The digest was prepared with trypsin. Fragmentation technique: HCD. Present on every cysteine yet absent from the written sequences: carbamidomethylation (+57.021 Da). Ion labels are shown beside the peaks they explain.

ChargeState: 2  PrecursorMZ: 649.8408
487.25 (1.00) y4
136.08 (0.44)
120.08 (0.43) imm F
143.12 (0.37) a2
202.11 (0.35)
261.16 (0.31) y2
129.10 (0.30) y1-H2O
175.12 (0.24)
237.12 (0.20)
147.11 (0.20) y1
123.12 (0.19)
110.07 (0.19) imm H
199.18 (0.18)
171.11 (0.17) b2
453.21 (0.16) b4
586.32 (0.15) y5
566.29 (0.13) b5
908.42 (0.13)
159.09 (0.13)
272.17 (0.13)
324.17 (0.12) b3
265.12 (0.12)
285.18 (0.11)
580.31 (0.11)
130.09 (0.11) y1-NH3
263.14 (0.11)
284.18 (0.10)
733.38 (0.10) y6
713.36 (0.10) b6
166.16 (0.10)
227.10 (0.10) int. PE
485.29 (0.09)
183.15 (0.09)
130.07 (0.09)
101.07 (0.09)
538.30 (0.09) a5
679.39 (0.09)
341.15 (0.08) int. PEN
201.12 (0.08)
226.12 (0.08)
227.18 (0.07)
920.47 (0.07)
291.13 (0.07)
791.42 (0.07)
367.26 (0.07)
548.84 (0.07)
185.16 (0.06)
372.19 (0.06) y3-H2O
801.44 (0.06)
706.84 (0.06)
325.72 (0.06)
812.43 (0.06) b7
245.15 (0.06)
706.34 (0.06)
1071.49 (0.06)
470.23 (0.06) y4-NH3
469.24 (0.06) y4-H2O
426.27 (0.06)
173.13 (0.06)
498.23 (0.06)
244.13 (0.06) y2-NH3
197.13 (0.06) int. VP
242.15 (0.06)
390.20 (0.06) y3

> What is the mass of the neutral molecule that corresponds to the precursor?
1297.667 Da. Working: subtract the proton mass 1.00728 from the m/z, then multiply by 2.

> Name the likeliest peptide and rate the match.
GIH[Oxidation]ELFVPENK
Confidence in the match: strong, 90%